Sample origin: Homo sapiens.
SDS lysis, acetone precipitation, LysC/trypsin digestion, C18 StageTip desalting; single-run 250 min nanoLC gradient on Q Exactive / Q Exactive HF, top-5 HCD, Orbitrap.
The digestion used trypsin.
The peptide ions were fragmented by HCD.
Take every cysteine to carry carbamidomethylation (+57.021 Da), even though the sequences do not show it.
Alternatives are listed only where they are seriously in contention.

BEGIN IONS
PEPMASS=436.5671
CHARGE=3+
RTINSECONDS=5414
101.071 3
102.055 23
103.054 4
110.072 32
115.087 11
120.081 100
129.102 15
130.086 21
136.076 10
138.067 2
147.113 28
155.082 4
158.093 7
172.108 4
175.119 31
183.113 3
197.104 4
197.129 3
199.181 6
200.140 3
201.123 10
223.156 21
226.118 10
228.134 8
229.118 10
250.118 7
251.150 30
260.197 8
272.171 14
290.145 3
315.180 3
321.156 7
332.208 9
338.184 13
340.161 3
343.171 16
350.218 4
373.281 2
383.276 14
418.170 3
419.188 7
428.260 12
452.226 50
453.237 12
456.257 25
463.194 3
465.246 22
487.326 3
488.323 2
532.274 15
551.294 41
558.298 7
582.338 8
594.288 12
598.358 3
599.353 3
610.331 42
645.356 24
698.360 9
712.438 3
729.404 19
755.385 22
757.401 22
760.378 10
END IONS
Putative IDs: {"GRELPGFVNYR": "confident"}
Calculated mass: 1306.6782 Da | Error: +1.0 ppm | Share of listed intensity explained: 53% | Bonds covered: 8 of 10 | Species: Homo sapiens | Stretches of unproven order: G1-E3
Explained peaks: immonium F = 120.081, y3 = 452.226, b6 = 610.331, y4 = 551.294, y1 = 175.119, b4 = 456.257, immonium E = 102.055, b7 = 757.401, y6 = 755.385, a7 = 729.404, b3 = 343.171, y2 = 338.184, a4 = 428.260, immonium Y = 136.076, y5 = 698.360, a6 = 582.338, y1-NH3 = 158.093, y2-NH3 = 321.156, internal-PG = 155.082, b2-NH3 = 197.104, a3 = 315.180